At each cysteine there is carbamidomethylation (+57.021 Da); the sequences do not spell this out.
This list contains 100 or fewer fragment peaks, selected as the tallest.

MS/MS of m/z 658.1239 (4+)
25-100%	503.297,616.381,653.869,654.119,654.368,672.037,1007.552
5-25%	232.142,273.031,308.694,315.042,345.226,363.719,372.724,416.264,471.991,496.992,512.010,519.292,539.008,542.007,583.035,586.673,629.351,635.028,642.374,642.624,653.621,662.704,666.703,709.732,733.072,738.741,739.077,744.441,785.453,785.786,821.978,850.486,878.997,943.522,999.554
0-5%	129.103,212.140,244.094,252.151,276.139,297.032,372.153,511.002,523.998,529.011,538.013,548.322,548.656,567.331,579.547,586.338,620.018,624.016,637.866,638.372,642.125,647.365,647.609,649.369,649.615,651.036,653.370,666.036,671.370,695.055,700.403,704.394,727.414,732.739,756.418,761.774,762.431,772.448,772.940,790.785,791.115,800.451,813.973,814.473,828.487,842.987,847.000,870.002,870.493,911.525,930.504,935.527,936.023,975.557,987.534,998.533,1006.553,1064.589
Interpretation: M(ox)KAVVQRVTRASVTVGGEQISAIGR
Confidence: high
Other candidates: n/a
PTMs: oxidation on M1
Molecular formula: C110H197N37O35S
Precursor mass error: +6.5 ppm
Cleavages seen: 12 of 24
From protein: D-aminoacyl-tRNA deacylase 1 (DTD1, Q8TEA8)
Protein positions: 1-25
Taxon: Homo sapiens
Marked peaks: 212.14 [b2-CH4SO] | 232.14 [y2] | 244.09 [int(GGE)] | 252.15 [y5(2+)] | 276.14 [b2] | 308.69 [y6(2+)] | 345.23 [y3] | 363.72 [y7-H2O(2+)] | 372.15 [int(GGEQ)] | 372.72 [y7(2+)] | 416.26 [y4] | 503.30 [y5] | 548.32 [b15(3+)] | 548.66 [b15(3+) M+1] | 567.33 [b16(3+)] | 586.34 [b17(3+)] | 586.67 [b17(3+) M+1] | 616.38 [y6] | 629.35 [b18(3+)] | 642.13 [parent-CH4SO(4+)] | 642.37 [parent-CH4SO(4+) M+1] | 642.62 [parent-CH4SO(4+) M+2] | 653.62 [parent-H2O(4+)] | 653.87 [parent-NH3(4+)] | 654.12 [parent-NH3(4+) M+1] | 654.37 [parent-NH3(4+) M+2] | 672.04 [b19(3+)] | 709.73 [b20(3+)] | 727.41 [y7-NH3] | 738.74 [b21(3+)] | 739.08 [b21(3+) M+1] | 744.44 [y7] | 761.77 [y22(3+)] | 772.45 [b14(2+)] | 785.45 [y23(3+)] | 785.79 [y23(3+) M+1] | 821.98 [b15(2+)] | 850.49 [b16(2+)] | 870.00 [b17-H2O(2+)] | 870.49 [b17-NH3(2+)] | 879.00 [b17(2+)] | 911.53 [b8-NH3] | 930.50 [y9] | 943.52 [b18(2+)] | 987.53 [y10] | 1007.55 [b19(2+)]

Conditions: Origin (species): Homo sapiens. Enzyme used for proteolysis: trypsin. The experiment used HCD for fragmentation.